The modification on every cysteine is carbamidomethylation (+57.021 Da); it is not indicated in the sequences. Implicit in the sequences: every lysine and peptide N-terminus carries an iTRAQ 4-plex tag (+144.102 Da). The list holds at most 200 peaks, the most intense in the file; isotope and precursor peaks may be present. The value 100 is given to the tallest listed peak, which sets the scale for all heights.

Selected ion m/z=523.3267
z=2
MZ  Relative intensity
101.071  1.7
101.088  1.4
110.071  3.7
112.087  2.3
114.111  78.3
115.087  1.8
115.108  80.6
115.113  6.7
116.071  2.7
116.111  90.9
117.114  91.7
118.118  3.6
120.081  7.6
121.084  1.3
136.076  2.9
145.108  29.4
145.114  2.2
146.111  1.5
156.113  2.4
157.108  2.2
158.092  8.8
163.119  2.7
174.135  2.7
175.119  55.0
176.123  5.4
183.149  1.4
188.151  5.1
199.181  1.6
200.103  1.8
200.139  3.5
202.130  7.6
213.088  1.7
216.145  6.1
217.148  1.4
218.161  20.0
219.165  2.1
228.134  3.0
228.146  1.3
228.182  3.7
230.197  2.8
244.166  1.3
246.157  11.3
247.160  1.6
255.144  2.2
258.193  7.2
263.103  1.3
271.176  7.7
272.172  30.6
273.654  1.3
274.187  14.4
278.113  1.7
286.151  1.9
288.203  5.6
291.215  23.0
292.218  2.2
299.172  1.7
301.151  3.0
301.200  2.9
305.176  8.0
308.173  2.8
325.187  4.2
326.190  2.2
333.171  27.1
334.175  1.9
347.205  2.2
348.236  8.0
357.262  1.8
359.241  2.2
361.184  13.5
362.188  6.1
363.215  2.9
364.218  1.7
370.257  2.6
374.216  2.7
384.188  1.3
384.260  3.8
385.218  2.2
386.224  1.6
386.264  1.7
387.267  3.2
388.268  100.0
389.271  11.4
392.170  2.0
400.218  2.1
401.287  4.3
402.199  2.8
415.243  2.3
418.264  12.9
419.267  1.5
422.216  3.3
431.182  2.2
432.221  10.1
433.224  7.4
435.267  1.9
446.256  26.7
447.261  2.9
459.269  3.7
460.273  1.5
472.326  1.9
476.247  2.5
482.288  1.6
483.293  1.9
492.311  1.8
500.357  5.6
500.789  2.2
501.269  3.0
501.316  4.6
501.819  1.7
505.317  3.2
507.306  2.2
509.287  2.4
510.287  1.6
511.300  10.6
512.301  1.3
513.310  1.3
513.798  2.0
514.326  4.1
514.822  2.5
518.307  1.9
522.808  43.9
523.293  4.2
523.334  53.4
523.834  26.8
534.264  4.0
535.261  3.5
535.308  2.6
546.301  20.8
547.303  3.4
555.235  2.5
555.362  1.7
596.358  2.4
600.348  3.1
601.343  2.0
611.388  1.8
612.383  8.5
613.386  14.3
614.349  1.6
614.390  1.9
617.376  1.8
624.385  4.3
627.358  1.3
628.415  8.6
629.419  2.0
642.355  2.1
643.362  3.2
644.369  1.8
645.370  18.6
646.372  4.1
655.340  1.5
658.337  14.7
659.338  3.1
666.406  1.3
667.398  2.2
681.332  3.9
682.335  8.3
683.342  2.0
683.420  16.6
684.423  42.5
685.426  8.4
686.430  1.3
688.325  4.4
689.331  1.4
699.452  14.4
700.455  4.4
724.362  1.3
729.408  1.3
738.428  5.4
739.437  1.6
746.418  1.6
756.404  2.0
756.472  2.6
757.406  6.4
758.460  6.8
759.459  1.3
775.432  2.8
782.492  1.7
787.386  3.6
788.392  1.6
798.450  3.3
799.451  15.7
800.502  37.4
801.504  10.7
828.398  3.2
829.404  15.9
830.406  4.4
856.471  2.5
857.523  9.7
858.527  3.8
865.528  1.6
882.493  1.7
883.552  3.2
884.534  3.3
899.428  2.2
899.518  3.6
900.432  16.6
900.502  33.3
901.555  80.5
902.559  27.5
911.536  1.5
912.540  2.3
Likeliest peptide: TTAQVLIR
P(correct): 99%
Lower-ranked matches: none
Molecular formula: C43[13C]3H84N13[15N]O13
Precursor error: -2.4 ppm
Explained intensity: 39%
Species: Mus musculus
Neutral mass: 1044.639 Da
Residues the ladder does not order: none
Fragment matches: 175.119 y1, 288.203 y2, 401.287 y3, 500.357 y4, 628.415 y5, 699.452 y6, 800.502 y7, 246.157 b1, 347.205 b2, 546.301 b4, 645.370 b5, 758.460 b6, 157.108 y1-H2O, 158.092 y1-NH3, 271.176 y2-NH3, 384.260 y3-NH3, 611.388 y5-NH3, 782.492 y7-H2O, 627.358 b5-H2O, 218.161 a1, 518.307 a4, 617.376 a5, 514.326 p-H2O²⁺, 299.172 int(AQV), 301.151 int(TAQ), 400.218 int(TAQV), 101.071 imm Q, 112.087 imm R-NH3, 145.108 whole tag, 114.111 reporter ion, 115.108 reporter ion, 115.113 reporter ion, 116.111 reporter ion, 117.114 reporter ion, 118.118 reporter ion isotope, 146.111 whole tag isotope, 176.123 y1 isotope, 219.165 a1 isotope, 247.160 b1 isotope, 547.303 b4 isotope, 629.419 y5 isotope, 646.372 b5 isotope, 700.455 y6 isotope, 759.459 b6 isotope, 801.504 y7 isotope

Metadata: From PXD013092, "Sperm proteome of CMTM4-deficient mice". Taxonomy: Mus musculus. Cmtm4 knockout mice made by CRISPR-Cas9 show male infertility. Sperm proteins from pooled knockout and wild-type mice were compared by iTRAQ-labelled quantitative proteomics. Conditions of this sample: material: sperm; itraq mix: Cmtm4 knockout and wild type. The proteins were cleaved with trypsin. Analysis was carried out on Q Exactive.